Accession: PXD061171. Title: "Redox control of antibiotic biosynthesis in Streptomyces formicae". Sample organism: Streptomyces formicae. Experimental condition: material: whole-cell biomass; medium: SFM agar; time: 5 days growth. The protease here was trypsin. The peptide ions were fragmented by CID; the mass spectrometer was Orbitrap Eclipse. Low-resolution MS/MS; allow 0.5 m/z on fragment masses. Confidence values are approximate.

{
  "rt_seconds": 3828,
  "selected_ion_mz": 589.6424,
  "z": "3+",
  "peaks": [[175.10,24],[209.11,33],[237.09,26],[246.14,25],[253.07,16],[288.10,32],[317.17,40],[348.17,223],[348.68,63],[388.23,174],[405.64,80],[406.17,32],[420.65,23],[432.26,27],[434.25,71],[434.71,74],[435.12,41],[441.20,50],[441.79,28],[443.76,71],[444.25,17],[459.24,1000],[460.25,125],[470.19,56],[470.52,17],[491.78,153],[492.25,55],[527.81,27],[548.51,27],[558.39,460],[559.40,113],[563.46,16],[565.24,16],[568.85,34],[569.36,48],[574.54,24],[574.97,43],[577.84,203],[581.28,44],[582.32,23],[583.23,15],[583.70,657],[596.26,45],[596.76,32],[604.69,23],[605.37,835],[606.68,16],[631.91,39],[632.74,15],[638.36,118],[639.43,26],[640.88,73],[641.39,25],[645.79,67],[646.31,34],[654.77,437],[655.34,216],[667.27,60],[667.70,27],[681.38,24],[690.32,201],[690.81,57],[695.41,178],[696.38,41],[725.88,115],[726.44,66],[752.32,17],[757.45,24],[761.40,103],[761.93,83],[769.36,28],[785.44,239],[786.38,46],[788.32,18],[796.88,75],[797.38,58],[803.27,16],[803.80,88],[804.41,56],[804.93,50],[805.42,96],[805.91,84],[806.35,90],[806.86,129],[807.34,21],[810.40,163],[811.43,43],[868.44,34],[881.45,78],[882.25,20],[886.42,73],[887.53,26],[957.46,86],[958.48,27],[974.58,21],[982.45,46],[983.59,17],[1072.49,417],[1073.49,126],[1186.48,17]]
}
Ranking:
1. [+304.2071]-EFGFTADHVAAAAR (prob. 99%)
Calculated monoisotopic mass: 1765.9072 Da
Precursor error: -1.0 ppm
Bond coverage: 13 of 13
Protein match: Transketolase (KY5_1859, A0A291Q5W8)
Order not fixed by the main ion series: none
Explained peaks: 175.10: y1; 246.14: y2; 317.17: y3; 388.23: y4; 459.24: y5; 558.39: y6; 695.41: y7; 348.17: y7++; 810.40: y8; 881.45: y9; 982.45: y10; 491.78: y10++; 434.25: b1; 581.28: b2; 638.36: b3; 785.44: b4; 886.42: b5; 957.46: b6; 1072.49: b7; 605.37: b8++; 654.77: b9++; 690.32: b10++; 725.88: b11++; 761.40: b12++; 796.88: b13++; 868.44: b5-H2O; 583.70: precursor-H2O+++; 460.25: y5 M+1; 559.40: y6 M+1; 582.32: b2 M+1; 639.43: b3 M+1; 696.38: y7 M+1; 786.38: b4 M+1; 811.43: y8 M+1; 887.53: b5 M+1; 958.48: b6 M+1; 983.59: y10 M+1; 1073.49: b7 M+1